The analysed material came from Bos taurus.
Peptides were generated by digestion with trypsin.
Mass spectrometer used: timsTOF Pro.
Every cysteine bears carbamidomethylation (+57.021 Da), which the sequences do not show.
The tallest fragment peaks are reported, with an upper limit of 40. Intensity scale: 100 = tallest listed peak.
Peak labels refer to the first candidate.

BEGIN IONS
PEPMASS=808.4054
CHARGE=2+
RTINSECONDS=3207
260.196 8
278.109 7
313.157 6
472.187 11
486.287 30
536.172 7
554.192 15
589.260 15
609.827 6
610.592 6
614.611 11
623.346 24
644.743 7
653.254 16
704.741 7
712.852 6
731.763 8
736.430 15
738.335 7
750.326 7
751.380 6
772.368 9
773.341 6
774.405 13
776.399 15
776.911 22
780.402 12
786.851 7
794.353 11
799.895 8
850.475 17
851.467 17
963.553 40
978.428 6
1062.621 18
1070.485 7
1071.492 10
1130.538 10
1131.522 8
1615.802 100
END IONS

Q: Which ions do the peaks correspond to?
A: y2 (260.196), y4 (486.287), y5 (623.346), y6 (736.430), y7 (850.475), y8 (963.553), y9 (1062.621), y12++ (751.380), b3 (278.109), b5 (554.192), b6 (653.254), b10 (1130.538), b5-H2O (536.172), b6-CH4SO (589.260), p-NH3++ (799.895), p (1615.802)

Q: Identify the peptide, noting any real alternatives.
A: GGYM[Oxidation]EVINLHPEIK (0.99)